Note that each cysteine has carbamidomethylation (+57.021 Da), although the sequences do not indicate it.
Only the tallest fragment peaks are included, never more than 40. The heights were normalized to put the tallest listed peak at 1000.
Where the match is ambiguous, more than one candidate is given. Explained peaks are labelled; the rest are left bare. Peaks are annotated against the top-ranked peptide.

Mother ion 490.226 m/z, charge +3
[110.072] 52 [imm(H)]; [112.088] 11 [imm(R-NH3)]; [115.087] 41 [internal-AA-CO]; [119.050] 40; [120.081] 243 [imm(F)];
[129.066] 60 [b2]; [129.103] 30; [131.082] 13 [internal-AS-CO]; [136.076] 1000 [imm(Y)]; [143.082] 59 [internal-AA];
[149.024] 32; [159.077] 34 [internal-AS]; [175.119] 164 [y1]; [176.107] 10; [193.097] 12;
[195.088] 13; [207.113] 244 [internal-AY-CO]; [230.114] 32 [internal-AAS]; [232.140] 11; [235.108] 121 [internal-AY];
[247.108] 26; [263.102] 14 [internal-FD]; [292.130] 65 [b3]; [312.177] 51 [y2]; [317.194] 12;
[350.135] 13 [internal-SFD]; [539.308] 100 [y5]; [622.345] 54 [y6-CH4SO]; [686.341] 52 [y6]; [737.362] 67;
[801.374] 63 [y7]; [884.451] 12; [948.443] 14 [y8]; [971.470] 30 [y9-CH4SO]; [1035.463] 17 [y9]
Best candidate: GAYAASFDM(ox)GGLHR
ID confidence: 0.99
Other candidates: none
Elemental formula: C63H93N19O20S; Matched intensity: 91%; Backbone bonds with an ion: 9 of 13; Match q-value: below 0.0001; Order taken from the database: G1-A2, G10-L12

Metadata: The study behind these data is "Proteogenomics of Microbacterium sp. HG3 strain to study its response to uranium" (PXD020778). Source organism: Microbacterium sp. Conditions of this sample: strain: HG3. Proteolysis was carried out with trypsin. Instrument = Q Exactive HF.